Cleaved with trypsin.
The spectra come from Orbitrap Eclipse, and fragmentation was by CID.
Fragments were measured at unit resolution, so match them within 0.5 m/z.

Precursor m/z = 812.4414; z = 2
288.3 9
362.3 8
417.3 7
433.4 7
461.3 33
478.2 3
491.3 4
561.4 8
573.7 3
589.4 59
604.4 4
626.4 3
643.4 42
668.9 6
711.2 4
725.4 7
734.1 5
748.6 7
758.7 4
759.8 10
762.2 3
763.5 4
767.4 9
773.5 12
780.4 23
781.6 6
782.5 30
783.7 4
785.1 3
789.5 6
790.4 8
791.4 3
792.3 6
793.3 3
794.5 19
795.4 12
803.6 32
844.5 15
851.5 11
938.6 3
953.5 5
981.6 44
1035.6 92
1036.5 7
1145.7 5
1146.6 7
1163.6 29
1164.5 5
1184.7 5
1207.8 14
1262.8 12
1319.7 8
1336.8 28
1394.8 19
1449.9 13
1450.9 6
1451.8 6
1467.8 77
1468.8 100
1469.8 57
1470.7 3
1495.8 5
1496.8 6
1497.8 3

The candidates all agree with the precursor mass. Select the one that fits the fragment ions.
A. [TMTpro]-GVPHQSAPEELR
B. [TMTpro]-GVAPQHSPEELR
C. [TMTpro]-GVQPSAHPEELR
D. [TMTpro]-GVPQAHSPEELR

C, sequence [TMTpro]-GVQPSAHPEELR. For the b and y ions, the match counts are 15 for A, 15 for B, 22 for C and 16 for D.

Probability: 99%
Interpreted peaks:
288.3  y2
362.3  b1
417.3  y3
433.4  a2
461.3  b2
491.3  b7²⁺
561.4  a3
589.4  b3
604.4  b9²⁺
626.4  y5-NH3
643.4  y5
668.9  b10²⁺
725.4  b11²⁺
763.5  y6-NH3
773.5  b5
780.4  y6
781.6  y6 iso1
803.6  parent-H2O²⁺
844.5  b6
851.5  y7
938.6  y8
953.5  a7
981.6  b7
1035.6  y9
1036.5  y9 iso1
1145.7  y10-H2O
1146.6  y10-NH3
1163.6  y10
1164.5  y10 iso1
1207.8  b9
1262.8  y11
1319.7  b10-NH3
1336.8  b10
1449.9  b11
1450.9  b11 iso1